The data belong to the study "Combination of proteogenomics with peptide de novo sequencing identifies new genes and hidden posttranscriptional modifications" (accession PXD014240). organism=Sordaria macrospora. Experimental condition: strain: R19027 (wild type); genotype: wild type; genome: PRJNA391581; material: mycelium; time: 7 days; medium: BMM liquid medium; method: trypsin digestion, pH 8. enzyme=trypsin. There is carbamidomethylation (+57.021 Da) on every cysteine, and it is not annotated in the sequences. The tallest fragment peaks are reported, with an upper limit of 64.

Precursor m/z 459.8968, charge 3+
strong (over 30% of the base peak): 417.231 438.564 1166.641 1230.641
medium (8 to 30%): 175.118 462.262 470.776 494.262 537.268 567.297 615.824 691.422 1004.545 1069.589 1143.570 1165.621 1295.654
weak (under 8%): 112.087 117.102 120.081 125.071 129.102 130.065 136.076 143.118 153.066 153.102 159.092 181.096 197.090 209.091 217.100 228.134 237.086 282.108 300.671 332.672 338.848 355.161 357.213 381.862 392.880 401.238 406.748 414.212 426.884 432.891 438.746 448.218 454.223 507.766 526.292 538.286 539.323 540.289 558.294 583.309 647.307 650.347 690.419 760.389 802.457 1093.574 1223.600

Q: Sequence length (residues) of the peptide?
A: It contains 10 residues.

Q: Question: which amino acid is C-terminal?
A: R, that is, arginine.

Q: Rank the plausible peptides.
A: M(ox)PEQVLWM(ox)RR (prob. 99%)

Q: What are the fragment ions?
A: {"112.087": "imm. R-17", "159.092": "imm. W", "175.118": "y1", "181.096": "b2-64", "217.100": "a2", "300.671": "y4-64^2", "332.672": "y4^2", "355.161": "int. PEQ", "406.748": "y6-64^2", "438.564": "precursor-64^3", "438.746": "y6^2", "454.223": "precursor-17^3", "494.262": "y7-17^2", "537.268": "b5-64", "558.294": "y8-18^2", "567.297": "y8^2", "615.824": "y9^2", "647.307": "y4-17", "650.347": "b6-64", "760.389": "y5-17", "1004.545": "y7", "1069.589": "y8-64", "1166.641": "y9-64", "1230.641": "y9"}

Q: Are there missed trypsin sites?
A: 1, on the C-terminal side of R9.